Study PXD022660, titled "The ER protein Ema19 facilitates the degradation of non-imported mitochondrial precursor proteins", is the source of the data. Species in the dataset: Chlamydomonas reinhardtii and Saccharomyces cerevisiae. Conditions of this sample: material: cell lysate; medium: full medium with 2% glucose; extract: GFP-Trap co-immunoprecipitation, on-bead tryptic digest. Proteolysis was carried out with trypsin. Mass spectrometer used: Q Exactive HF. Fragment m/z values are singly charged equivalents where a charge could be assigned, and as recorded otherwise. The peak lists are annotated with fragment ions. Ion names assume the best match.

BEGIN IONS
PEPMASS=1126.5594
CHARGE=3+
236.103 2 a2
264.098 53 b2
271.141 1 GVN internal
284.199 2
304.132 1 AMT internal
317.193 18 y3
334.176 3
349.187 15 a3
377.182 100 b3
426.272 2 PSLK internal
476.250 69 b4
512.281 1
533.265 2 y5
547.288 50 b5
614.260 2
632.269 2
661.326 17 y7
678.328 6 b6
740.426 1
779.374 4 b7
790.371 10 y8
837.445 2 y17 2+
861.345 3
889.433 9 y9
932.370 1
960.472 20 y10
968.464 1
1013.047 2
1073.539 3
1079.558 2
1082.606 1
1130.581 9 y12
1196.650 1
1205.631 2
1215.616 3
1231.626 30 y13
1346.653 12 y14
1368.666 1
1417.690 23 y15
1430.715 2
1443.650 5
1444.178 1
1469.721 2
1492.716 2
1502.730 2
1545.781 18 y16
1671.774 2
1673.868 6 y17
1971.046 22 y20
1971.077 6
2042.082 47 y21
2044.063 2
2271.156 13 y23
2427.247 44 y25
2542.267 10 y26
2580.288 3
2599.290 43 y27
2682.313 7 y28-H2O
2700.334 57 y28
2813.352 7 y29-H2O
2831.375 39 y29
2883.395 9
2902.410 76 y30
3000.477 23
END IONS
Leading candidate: [+43.0058]-GYLVAMTGDGVNDAPSLKKADTGIAVEGATDAAR (strong, 85%)
Formula: C142H233N41O52S
Precursor error: -0.2 ppm
Share of listed intensity explained: 90%
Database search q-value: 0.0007
Residues whose order the peaks leave open: G1-Y2, G10-V11, N12-D13, P15-L17, G23-I24, G28-A29, T30-D31, A32-R34